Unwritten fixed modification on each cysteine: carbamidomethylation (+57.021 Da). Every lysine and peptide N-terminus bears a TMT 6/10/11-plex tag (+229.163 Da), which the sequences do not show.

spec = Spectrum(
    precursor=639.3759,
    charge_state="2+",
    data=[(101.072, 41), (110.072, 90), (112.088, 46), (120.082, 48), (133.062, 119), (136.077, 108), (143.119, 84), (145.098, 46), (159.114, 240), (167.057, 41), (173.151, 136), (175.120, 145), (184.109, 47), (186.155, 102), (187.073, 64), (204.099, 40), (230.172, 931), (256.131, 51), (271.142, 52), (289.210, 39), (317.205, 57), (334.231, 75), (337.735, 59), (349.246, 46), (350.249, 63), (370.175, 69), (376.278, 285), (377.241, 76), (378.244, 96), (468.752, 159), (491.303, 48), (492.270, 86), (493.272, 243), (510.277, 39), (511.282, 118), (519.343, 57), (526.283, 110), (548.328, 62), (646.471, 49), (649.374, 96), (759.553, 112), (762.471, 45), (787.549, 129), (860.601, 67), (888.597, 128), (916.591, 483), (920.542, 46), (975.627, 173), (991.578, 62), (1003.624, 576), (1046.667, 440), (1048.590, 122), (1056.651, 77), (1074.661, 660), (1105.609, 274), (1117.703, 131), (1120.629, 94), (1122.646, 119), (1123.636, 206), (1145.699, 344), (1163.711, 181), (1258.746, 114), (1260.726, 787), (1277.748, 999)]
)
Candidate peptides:
  SKIESAAN, 0.99
Formula: C49[13C]8H98N12[15N]2O18; Monoisotopic mass: 1276.7393 Da; Cleavages seen: 6 of 7; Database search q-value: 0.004; Species: Cupriavidus necator; Observed mass: 1276.737 Da; Termini: one end was not made by the enzyme; Order not fixed by the main ion series: K2-I3
Interpreted peaks: 133.062 -> y1 | 187.073 -> y2-NH3 | 204.099 -> y2 | 230.172 -> intact tag | 289.210 -> a1 | 317.205 -> b1 | 646.471 -> a2 | 759.553 -> a3 | 787.549 -> b3 | 888.597 -> a4 | 916.591 -> b4 | 975.627 -> a5 | 1003.624 -> b5 | 1046.667 -> a6 | 1056.651 -> b6-H2O | 1074.661 -> b6 | 1117.703 -> a7 | 1145.699 -> b7 | 1277.748 -> prec

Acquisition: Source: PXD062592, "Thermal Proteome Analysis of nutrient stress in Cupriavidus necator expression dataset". The sample comes from Cupriavidus necator H16. Sample conditions: strain: H16; material: cells. Enzymatic digestion was performed using trypsin. What were the spectra measured on? Q Exactive. The peak lists were processed by MaxQuant, which moves fragments of known charge to their 1+ m/z.